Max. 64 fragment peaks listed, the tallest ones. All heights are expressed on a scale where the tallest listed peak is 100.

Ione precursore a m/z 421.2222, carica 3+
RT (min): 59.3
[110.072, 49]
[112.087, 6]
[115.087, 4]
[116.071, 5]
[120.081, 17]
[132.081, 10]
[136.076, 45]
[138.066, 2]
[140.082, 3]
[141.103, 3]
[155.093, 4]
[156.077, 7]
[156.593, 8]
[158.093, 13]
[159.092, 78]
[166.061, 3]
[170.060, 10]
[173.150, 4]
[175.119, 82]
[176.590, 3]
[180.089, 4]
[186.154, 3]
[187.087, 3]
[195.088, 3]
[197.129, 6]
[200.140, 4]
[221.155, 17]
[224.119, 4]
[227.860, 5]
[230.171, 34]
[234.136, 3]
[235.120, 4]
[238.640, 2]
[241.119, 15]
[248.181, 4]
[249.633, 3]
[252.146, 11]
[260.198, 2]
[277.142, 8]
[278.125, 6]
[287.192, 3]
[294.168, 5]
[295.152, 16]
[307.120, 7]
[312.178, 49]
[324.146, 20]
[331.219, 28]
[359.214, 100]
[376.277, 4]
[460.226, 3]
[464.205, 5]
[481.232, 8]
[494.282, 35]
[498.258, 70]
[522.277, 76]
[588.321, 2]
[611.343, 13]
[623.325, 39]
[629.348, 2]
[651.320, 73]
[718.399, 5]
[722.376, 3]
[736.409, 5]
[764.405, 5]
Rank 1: (+229.16)-EYEIWHR - 99%
Chemical formula: C56[13C]4H85N14[15N]O15
Theoretical neutral mass: 1260.6454 Da
Share of listed intensity explained: 82%
Stretches of unproven order: none
Peak identities:
[110.072, 49] (Imm-H)
[112.087, 6] (Imm-R-17)
[115.087, 4] (n/a)
[116.071, 5] (n/a)
[120.081, 17] (n/a)
[132.081, 10] (n/a)
[136.076, 45] (Imm-Y)
[138.066, 2] (n/a)
[140.082, 3] (n/a)
[141.103, 3] (n/a)
[155.093, 4] (n/a)
[156.077, 7] (n/a)
[156.593, 8] (y2^2)
[158.093, 13] (y1-17)
[159.092, 78] (Imm-W)
[166.061, 3] (n/a)
[170.060, 10] (n/a)
[173.150, 4] (n/a)
[175.119, 82] (y1)
[176.590, 3] (n/a)
[180.089, 4] (n/a)
[186.154, 3] (n/a)
[187.087, 3] (n/a)
[195.088, 3] (n/a)
[197.129, 6] (n/a)
[200.140, 4] (n/a)
[221.155, 17] (n/a)
[224.119, 4] (n/a)
[227.860, 5] (n/a)
[230.171, 34] (intact tag)
[234.136, 3] (n/a)
[235.120, 4] (n/a)
[238.640, 2] (n/a)
[241.119, 15] (y3-17^2)
[248.181, 4] (n/a)
[249.633, 3] (y3^2)
[252.146, 11] (n/a)
[260.198, 2] (n/a)
[277.142, 8] (n/a)
[278.125, 6] (n/a)
[287.192, 3] (n/a)
[294.168, 5] (y2-18)
[295.152, 16] (y2-17)
[307.120, 7] (n/a)
[312.178, 49] (y2)
[324.146, 20] (int(WH))
[331.219, 28] (a1)
[359.214, 100] (b1)
[376.277, 4] (n/a)
[460.226, 3] (n/a)
[464.205, 5] (n/a)
[481.232, 8] (y3-17)
[494.282, 35] (a2)
[498.258, 70] (y3)
[522.277, 76] (b2)
[588.321, 2] (n/a)
[611.343, 13] (y4)
[623.325, 39] (a3)
[629.348, 2] (n/a)
[651.320, 73] (b3)
[718.399, 5] (n/a)
[722.376, 3] (y5-18)
[736.409, 5] (a4)
[764.405, 5] (b4)

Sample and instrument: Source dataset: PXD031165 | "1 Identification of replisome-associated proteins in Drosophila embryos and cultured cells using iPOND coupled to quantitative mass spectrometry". The origin of the sample is Drosophila melanogaster. Experimental condition: extract: iPOND streptavidin pull-down of EdU-labelled nascent chromatin; multiplexed conditions: EdU pulse and thymidine chase replicates. Proteins were digested with trypsin. Ion dissociation was performed by HCD.